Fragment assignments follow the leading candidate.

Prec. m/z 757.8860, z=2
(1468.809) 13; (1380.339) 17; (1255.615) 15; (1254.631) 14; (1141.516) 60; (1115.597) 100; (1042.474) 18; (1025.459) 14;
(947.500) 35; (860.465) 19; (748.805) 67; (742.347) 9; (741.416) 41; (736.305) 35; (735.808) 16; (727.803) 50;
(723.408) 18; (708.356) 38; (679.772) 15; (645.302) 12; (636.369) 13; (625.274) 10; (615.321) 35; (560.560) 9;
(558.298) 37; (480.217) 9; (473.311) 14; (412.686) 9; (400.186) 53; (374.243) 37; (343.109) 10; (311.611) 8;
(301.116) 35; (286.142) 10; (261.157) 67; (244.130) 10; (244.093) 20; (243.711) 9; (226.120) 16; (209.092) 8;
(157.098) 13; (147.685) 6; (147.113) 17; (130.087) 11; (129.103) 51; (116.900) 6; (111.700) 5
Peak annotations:
* 1115.597 = y10
* 261.157 = y2
* 1141.516 = b11
* 400.186 = b4
* 129.103 = a2
* 708.356 = y13++
* 558.298 = y10++
* 374.243 = y3
* 615.321 = y11++
* 301.116 = GEN internal
* 947.500 = y8
* 244.093 = EN internal
* 860.465 = y7
* 723.408 = y6
* 1042.474 = b10
* 147.113 = y1
* 473.311 = y4
* 1254.631 = b12
* 636.369 = y5
* 157.098 = b2
* 130.087 = y1-NH3
* 244.130 = y2-NH3
* 286.142 = b3
* 480.217 = b5-NH3
Proposed peptide: VGENPASHSYVLNK - 99%
Modifications: none; Error: +3.3 ppm; Backbone bonds with an ion: 12 of 13; Order not shown by the fragments: P5-A6

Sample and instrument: organism=Homo sapiens. The experiment used HCD for fragmentation.